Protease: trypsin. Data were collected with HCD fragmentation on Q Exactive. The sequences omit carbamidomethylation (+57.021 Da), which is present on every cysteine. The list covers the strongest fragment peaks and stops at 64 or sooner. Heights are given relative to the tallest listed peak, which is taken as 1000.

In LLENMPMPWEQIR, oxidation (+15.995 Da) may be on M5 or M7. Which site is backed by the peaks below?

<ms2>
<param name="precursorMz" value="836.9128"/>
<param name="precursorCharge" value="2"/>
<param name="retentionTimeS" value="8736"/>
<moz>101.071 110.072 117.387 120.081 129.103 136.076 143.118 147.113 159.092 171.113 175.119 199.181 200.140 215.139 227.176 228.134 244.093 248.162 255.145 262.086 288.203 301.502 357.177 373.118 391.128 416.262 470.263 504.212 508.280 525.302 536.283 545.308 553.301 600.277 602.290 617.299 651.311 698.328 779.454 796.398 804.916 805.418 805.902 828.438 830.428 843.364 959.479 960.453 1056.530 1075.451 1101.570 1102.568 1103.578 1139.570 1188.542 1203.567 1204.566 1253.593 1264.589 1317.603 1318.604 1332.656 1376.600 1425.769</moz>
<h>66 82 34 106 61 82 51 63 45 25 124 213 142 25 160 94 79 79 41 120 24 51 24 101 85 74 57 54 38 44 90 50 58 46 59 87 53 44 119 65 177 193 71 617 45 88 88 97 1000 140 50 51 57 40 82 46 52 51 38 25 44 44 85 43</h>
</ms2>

M5 is the modified position, so the peptide reads LLENM(+15.99)PMPWEQIR. The modification must be on M5, not on M7, to fit b5 at 617.299, y7 at 959.479 and y8 at 1056.530.

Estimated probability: 99%
Marked peaks: 101.071 [Imm-Q], 159.092 [Imm-W], 175.119 [y1], 199.181 [a2], 227.176 [b2], 244.093 [int. EN], 262.086 [int. NM(+15.99)], 288.203 [y2], 357.177 [int. LEN], 373.118 [int. ENM(+15.99)-H2O], 391.128 [int. ENM(+15.99)], 416.262 [y3], 470.263 [b4], 504.212 [int. LENM(+15.99)], 545.308 [y4], 553.301 [b5-CH4SO], 600.277 [b5-NH3], 602.290 [y9++], 617.299 [b5], 804.916 [precursor-CH4SO++], 805.418 [precursor-CH4SO++ M+1], 828.438 [y6], 959.479 [y7], 1056.530 [y8], 1139.570 [y9-CH4SO], 1203.567 [y9], 1204.566 [y9 M+1], 1317.603 [y10]